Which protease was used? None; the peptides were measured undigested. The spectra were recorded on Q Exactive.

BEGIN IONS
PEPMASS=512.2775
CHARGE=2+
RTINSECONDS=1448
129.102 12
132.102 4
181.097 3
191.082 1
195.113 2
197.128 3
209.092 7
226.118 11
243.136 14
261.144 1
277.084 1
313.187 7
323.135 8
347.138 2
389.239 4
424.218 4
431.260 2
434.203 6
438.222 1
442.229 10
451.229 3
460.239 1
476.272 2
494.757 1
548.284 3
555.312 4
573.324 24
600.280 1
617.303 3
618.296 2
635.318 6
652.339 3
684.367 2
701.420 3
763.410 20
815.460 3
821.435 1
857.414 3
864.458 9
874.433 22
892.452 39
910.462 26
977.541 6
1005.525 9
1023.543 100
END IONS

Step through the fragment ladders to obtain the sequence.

Precursor neutral mass is 1022.540 Da (m/z 512.2775, charge state 2+).

y-ion series, C-terminus onward, starting at 19.018 (water plus a proton):
y1 132.102: +113.084 = L/I
y2 261.144: +129.042 = E
y3 389.239: +128.095 = K
y4 476.272: +87.033 = S
y5 573.324: +97.052 = P
y6 701.420: +128.096 = K
y7 815.460: +114.040 = N
Subtract the last y ion from the whole peptide (MH+): 208.09 = possibly A + H (order not shown)

b ions in order from the N-terminus, measured from a proton (1.007):
b2 209.092: +208.085 = possibly A + H (order not shown)
b3 323.135: +114.043 = N
b4 451.229: +128.094 = K
b5 548.284: +97.055 = P
b6 635.318: +87.034 = S
b7 763.410: +128.092 = K
b8 892.452: +129.042 = E
Going from the last b ion to the whole peptide (MH+ minus water): 113.09 = L/I

What the steps support is <208.085>NKPSKEL; they leave the rest open. Read L as L or I.

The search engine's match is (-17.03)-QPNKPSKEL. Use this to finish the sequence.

- (-17.03)-QP: calculated 208.085, observed 208.085
Total: 1022.540 Da calculated, 1022.540 Da from the precursor.

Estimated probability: 99%
Assignments:
* 132.102 = y1
* 261.144 = y2
* 389.239 = y3
* 476.272 = y4
* 573.324 = y5
* 701.420 = y6
* 815.460 = y7
* 209.092 = b2
* 323.135 = b3
* 451.229 = b4
* 226.118 = b4++
* 548.284 = b5
* 635.318 = b6
* 763.410 = b7
* 892.452 = b8
* 243.136 = y2-H2O
* 555.312 = y5-H2O
* 191.082 = b2-H2O
* 434.203 = b4-NH3
* 617.303 = b6-H2O
* 874.433 = b8-H2O
* 438.222 = b8-NH3++
* 181.097 = a2
* 864.458 = a8
* 1023.543 = precursor
* 313.187 = KPS internal
* 442.229 = PSKE internal